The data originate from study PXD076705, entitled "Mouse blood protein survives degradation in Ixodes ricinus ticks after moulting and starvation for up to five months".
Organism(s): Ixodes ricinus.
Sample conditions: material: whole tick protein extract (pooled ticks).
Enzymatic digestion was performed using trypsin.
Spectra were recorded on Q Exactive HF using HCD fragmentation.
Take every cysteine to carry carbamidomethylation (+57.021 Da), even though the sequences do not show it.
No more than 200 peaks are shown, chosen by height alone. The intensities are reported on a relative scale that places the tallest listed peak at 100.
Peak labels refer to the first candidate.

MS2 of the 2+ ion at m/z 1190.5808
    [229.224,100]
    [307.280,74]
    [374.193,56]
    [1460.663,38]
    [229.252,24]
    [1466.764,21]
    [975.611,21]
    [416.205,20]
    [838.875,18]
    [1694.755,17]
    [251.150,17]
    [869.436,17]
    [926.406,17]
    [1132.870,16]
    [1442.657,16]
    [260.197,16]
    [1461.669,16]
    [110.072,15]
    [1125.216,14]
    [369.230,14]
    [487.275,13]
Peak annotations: y2 +LK 260.197, y13 1460.663, y15 +SF 1694.755, b3 +VHH 374.193, b4 +I 487.275, b15++ 838.875, y13-H2O 1442.657, Imm-H 110.072, y13 13C 1461.669
Ranking:
- VHHIAQSFPQSDEAESLDELK (confidence 0.90)
Elemental formula: C103H158N28O37 | Monoisotopic mass: 2379.1343 Da | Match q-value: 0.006 | Precursor neutral mass: 2379.147 Da | Residues whose order the peaks leave open: V1-H3, A5-Q6, S7-F8, P9-E15, S16-E19, L20-K21